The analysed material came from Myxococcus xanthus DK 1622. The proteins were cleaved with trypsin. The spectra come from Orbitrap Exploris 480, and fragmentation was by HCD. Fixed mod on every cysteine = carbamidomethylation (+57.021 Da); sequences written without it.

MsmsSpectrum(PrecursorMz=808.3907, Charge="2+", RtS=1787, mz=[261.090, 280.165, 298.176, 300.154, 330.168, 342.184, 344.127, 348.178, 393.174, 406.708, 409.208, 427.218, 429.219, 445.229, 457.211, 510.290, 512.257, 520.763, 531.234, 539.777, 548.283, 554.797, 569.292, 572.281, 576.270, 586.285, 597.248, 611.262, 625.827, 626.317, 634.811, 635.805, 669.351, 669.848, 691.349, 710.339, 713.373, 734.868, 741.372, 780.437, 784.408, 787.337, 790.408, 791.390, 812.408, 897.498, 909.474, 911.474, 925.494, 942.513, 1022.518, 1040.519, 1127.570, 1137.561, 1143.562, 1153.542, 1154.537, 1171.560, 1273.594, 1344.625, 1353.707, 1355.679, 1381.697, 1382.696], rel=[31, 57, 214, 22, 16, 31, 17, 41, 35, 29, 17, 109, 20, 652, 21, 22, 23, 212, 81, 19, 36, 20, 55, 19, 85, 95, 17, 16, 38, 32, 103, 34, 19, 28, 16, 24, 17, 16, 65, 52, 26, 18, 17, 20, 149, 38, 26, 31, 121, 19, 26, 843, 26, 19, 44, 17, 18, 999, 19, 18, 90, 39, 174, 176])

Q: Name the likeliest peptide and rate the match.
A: MENRPLALDMPLSE (confidence 0.99)

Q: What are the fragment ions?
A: y3 348.18 | y4 445.23 | y5 576.27 | b2 261.09 | b4 531.23 | b6 741.37 | b7 812.41 | b7++ 406.71 | b8 925.49 | b9 1040.52 | b9++ 520.76 | b10 1171.56 | b10++ 586.29 | b11++ 634.81 | b12 1381.70 | b12++ 691.35 | b13++ 734.87 | y3-H2O 330.17 | y4-H2O 427.22 | y12-H2O++ 669.35 | b5-NH3 611.26 | b9-H2O 1022.52 | b10-H2O 1153.54 | b10-NH3 1154.54 | a6 713.37 | a8 897.50 | a10 1143.56 | a12 1353.71 | int PLS-H2O 280.17 | int PLS 298.18 | int ALD 300.15 | int MPL 342.18 | int DMP 344.13 | int MPLS 429.22 | int LDMP 457.21 | int PLALD 510.29 | y12-H2O++ isotope 669.85 | b12 isotope 1382.70

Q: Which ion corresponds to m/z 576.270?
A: m/z 576.270 is labelled y5, which refers to the last 5 residues (MPLSE), charge 1+.

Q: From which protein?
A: Molybdopterin oxidoreductase, iron-sulfur binding subunit (MXAN_6079, Q1CZF9), residues 763 to 776.

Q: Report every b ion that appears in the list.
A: b2, b4, b6, b7, b8, b9, b10, b11, b12 and b13.